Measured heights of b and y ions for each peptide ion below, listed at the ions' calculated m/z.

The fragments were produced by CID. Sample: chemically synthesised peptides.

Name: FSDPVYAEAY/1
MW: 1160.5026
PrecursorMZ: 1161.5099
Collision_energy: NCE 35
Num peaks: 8
546.256 6 b5
616.261 7 y5
709.319 18 b6
780.356 29 b7
812.383 16 y7
909.399 65 b8
927.409 3 y8
980.436 100 b9

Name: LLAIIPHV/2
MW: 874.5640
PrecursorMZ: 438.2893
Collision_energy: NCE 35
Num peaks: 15
227.175 49 b2
233.145 2 y4++
255.145 2 y2
298.213 14 b3
325.205 6 y6++
352.198 10 y3
379.750 12 b7++
381.747 22 y7++
411.297 13 b4
465.282 17 y4
524.381 4 b5
578.366 18 y5
649.403 100 y6
758.492 5 b7
762.487 3 y7

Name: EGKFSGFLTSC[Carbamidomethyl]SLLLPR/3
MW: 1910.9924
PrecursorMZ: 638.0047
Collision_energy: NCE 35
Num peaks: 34
272.172 72 y2
315.166 3 b3
385.256 99 y3
429.747 7 y7++
433.724 4 b8++
462.235 3 b4
473.263 6 y8++
484.248 4 b9++
498.340 59 y4
523.787 12 y9++
527.764 5 b10++
549.267 2 b5
580.329 6 y10++
606.288 5 b6
607.779 10 b11++
611.424 16 y5
651.295 4 b12++
653.863 4 y11++
682.374 1 y12++
698.456 36 y6
707.837 32 b13++
753.357 7 b7
764.379 84 b14++
799.424 3 y14++
820.921 100 b15++
858.487 16 y7
863.471 1 y15++
866.441 13 b8
869.448 2 b16++
945.519 11 y8
967.488 7 b9
1046.566 5 y9
1054.520 2 b10
1214.551 1 b11

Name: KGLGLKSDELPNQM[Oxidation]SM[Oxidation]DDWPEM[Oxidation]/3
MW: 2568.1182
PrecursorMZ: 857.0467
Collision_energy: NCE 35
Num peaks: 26
295.096 1 y2
356.229 1 b4
392.149 24 y3
464.759 2 b9++
469.313 5 b5
578.228 4 y4
597.408 2 b6
626.848 3 b12++
690.878 5 b13++
693.255 2 y5
764.395 6 b14++
799.467 2 b8
807.911 2 b15++
808.282 3 y6
881.429 2 b16++
928.510 1 b9
938.943 1 b17++
996.456 11 b18++
1041.594 3 b10
1042.349 5 y8
1089.496 100 b19++
1138.022 6 b20++
1138.647 4 b11
1189.385 2 y9
1202.543 21 b21++
1528.539 5 y12

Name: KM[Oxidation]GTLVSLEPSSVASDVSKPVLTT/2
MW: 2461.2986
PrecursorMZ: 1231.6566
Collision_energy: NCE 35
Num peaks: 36
530.318 28 y5
547.291 5 b5
608.843 3 y12++
646.359 21 b6
658.413 10 y6
733.391 5 b7
745.445 13 y7
844.514 23 y8
846.475 18 b8
958.515 23 y19++
959.541 18 y9
975.518 69 b9
1046.573 10 y10
1065.062 13 b21++
1072.571 5 b10
1117.610 18 y11
1121.604 23 b22++
1159.603 8 b11
1167.609 5 y23++
1172.127 26 b23++
1216.678 5 y12
1246.635 3 b12
1303.710 5 y13
1345.703 15 b13
1390.742 3 y14
1416.740 10 b14
1487.795 100 y15
1503.772 3 b15
1616.838 23 y16
1618.799 26 b16
1717.868 15 b17
1729.922 8 y17
1804.900 8 b18
1816.954 31 y18
1916.022 10 y19
1932.995 26 b19

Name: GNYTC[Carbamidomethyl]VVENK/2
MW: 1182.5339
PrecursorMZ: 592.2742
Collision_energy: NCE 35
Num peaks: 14
261.156 33 y2
335.135 9 b3
390.198 45 y3
436.183 21 b4
489.267 100 y4
506.742 33 y8++
563.763 12 y9++
695.282 24 b6
748.366 55 y6
794.350 24 b7
849.413 52 y7
923.393 97 b8
1012.477 27 y8
1037.436 21 b9